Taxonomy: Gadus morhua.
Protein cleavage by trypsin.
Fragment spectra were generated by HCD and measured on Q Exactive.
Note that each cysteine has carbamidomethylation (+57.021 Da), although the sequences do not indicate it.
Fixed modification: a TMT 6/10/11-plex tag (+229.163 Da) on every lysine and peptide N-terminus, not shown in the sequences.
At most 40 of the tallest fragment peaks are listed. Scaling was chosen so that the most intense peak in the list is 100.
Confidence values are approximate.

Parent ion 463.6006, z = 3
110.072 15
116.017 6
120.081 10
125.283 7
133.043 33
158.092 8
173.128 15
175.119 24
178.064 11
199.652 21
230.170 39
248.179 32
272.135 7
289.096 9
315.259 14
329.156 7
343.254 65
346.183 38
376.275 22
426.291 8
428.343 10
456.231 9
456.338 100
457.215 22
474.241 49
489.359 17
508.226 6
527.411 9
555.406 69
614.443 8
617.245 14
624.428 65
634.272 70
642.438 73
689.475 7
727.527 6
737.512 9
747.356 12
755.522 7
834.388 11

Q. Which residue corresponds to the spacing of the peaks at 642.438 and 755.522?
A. The step is 113.084; leucine or isoleucine (L/I) has residue mass 113.084 and matches it.

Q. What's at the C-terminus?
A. Arginine, R.

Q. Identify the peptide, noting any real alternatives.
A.
#1 LLVSLCQGNR [almost certain, 99%]

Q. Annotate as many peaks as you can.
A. 133.043 -> imm(C(cam)) | 158.092 -> y1-NH3 | 175.119 -> y1 | 230.170 -> tag ion | 272.135 -> y2-NH3 | 289.096 -> int CQ | 315.259 -> a1 | 329.156 -> y3-NH3 | 343.254 -> b1 | 346.183 -> y3 | 428.343 -> a2 | 456.231 -> y4-H2O | 456.338 -> b2 | 457.215 -> y4-NH3 | 474.241 -> y4 | 527.411 -> a3 | 555.406 -> b3 | 614.443 -> a4 | 617.245 -> y5-NH3 | 624.428 -> b4-H2O | 634.272 -> y5 | 642.438 -> b4 | 727.527 -> a5 | 737.512 -> b5-H2O | 747.356 -> y6 | 755.522 -> b5 | 834.388 -> y7

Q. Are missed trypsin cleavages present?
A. No, none.

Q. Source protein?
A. Annexin (anxa11b, A0A8C5CJR7), residues 351 to 360.